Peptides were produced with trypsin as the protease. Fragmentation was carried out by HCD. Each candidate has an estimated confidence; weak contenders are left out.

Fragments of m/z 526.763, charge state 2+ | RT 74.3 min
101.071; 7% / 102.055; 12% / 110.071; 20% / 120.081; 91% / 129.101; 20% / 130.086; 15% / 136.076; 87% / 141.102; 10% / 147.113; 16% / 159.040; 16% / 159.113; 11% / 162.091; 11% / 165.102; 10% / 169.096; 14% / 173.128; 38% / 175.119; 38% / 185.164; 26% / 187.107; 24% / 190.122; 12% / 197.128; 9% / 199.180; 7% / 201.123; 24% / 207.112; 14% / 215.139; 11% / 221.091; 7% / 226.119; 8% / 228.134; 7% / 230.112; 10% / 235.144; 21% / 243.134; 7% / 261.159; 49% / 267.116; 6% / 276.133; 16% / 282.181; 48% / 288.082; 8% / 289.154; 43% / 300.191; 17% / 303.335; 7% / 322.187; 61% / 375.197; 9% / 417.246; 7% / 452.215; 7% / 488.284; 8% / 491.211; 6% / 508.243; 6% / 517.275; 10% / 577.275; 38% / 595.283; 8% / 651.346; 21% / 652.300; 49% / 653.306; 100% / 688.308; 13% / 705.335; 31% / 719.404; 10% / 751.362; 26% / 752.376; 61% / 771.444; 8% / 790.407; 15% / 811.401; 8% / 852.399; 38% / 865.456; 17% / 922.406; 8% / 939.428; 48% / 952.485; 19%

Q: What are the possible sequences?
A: LSFQC[Carbamidomethyl]LER (0.99)

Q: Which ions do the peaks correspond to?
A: 101.071 Q immonium, 102.055 E immonium, 120.081 F immonium, 173.128 a2, 175.119 y1, 201.123 b2, 417.246 y3, 577.275 y4, 688.308 y5-NH3, 705.335 y5, 852.399 y6, 922.406 y7-NH3, 939.428 y7

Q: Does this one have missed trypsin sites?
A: None were missed.

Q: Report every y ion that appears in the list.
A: y1, y3, y4, y5, y6 and y7.

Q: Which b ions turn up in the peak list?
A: b2.